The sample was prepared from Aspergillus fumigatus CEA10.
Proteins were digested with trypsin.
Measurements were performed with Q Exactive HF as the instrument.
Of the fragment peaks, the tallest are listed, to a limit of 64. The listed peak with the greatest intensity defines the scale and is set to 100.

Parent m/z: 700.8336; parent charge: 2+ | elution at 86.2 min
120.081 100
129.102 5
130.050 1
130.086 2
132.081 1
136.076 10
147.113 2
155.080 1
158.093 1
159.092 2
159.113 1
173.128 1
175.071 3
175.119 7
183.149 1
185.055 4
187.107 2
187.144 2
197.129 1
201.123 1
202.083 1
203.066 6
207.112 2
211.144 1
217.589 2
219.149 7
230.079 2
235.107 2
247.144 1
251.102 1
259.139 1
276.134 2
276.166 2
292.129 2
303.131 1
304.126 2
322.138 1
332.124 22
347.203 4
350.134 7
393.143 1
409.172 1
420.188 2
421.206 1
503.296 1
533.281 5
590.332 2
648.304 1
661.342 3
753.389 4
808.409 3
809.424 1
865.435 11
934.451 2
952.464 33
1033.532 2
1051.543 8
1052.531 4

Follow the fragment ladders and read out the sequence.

The neutral mass calculated from the precursor m/z 700.8336 and charge 2+ is 1399.653 Da.

y series, C-terminal end first, starting from the mass of water plus a proton (19.018):
y1 175.119: +156.101 = R
y2 276.166: +101.047 = T
y3 347.203: +71.037 = A
y4 533.281: +186.078 = W
y5 661.342: +128.061 = Q
y6 808.409: +147.067 = F
y7 865.435: +57.026 = G
y8 952.464: +87.029 = S
From: last y ion; to: whole peptide (MH+); difference: 448.20 = residues not identified by this step

b series, reading in from the N-terminus, initial value a proton (1.007):
b2 203.066: +202.059 = tentatively A + M, or D + S, order unknown
b3 350.134: +147.068 = F

From b 350.134, y 952.464 and the neutral mass: 99.07 = V

Together the steps give <202.059>FVSGFQWATR, with each open stretch written as its mass.

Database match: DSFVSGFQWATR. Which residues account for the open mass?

Gap 202.059 -> DS (202.059)
Peptide mass: 1399.652 Da (calculated).

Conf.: confident
Ion assignments:
120.081,F immonium
158.093,y1-NH3
159.092,W immonium
159.113,VS-CO internal
175.071,a2
175.119,y1
185.055,b2-H2O
187.107,VS internal
203.066,b2
207.112,SF-CO internal
219.149,FV-CO internal
235.107,SF internal
247.144,FV internal
259.139,y2-NH3
276.134,FQ internal
276.166,y2
292.129,SGF internal
322.138,a3
332.124,b3-H2O
347.203,y3
350.134,b3
420.188,SGFQ internal
421.206,SFVS internal
533.281,y4
661.342,y5
808.409,y6
865.435,y7
934.451,y8-H2O
952.464,y8